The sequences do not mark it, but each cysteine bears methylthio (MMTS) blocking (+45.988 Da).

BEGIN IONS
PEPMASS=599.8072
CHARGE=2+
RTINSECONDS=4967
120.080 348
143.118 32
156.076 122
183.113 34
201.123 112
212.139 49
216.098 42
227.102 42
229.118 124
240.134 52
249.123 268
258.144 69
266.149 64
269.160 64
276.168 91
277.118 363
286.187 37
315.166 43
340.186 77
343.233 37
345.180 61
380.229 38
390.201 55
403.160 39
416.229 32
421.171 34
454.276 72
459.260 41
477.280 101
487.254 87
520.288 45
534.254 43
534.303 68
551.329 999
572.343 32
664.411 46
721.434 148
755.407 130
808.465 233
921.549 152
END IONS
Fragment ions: y1 156.076 | y2 269.160 | y3 416.229 | y6 755.407 | b2 229.118 | a2 201.123 | int(PEL) 340.186 | int(ELF) 390.201 | int(PELF) 487.254 | immonium F 120.080
Best hit: LDSQPELFIH
Confidence in the match: 0.80
Close rivals: something unlisted (confidence 0.20)
Observed mass: 1197.600 Da

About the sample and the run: The material is from Marchantia polymorpha. Digestion enzyme: trypsin. Instrument: Orbitrap Exploris 480, HCD.